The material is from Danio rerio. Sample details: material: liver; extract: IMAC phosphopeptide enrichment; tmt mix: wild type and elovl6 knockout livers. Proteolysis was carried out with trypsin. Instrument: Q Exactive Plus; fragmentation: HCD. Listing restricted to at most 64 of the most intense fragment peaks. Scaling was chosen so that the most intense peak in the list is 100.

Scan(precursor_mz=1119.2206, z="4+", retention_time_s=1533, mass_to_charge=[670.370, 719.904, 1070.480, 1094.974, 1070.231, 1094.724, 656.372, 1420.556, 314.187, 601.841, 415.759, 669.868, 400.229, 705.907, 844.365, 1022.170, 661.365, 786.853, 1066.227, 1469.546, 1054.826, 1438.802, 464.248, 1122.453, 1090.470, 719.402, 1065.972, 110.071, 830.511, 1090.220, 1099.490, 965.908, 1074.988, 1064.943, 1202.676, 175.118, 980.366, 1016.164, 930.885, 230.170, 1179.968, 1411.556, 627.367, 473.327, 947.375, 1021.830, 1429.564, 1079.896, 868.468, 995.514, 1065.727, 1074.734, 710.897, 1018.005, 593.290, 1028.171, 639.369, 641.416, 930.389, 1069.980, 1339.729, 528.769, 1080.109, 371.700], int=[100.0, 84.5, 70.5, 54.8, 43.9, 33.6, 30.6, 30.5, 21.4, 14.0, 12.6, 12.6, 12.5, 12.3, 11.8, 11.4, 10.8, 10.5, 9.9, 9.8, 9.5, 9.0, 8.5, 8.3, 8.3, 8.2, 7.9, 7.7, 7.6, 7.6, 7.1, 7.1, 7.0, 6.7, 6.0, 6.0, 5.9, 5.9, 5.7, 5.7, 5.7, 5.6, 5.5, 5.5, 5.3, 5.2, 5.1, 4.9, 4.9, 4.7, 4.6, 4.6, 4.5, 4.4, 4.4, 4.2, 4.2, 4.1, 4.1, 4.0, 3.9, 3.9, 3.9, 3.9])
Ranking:
- (+229.16)-GK(+229.16)GEPTSSHVPAES(+79.97)DDDS(+79.97)EAGDDEEEEEWNARPQR [99%]
Modified residues: a TMT 6/10/11-plex tag on the N-terminus, a TMT 6/10/11-plex tag on K2, phosphorylation on S14 and phosphorylation on S18 | Elemental formula: C171[13C]8H273N49[15N]2O79P2 | Monoisotopic mass: 4472.8597 Da | Precursor error: -1.4 ppm | Intensity explained: 58% | Bonds covered: 15 of 34 | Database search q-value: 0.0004 | Species: Danio rerio | Observed mass: 4472.853 Da
Identified fragments: 175.118 is y1+; 400.229 is y3+; 627.367 is y5+; 314.187 is y5++; 464.248 is y7++; 528.769 is y8++; 593.290 is y9++; 786.853 is y12++; 844.365 is y13++; 930.389 is y15++; 965.908 is y16++; 830.511 is b4+; 415.759 is b4++; 1202.676 is b8+; 601.841 is b8++; 1339.729 is b9+; 670.370 is b9++; 1438.802 is b10+; 719.904 is b10++; 868.468 is b13++; 1064.943 is y18-H3PO4++; 1122.453 is y19-H3PO4++; 1179.968 is y20-H3PO4++; 1469.546 is y25-H3PO4++; 661.365 is b9-H2O++; 710.897 is b10-H2O++; 1018.005 is b16-H3PO4++; 1094.724 is prec-H3PO4++++; 110.071 is imm. H; 230.170 is cleaved tag; 930.885 is y15++ 13C; 1094.974 is prec-H3PO4++++ 13C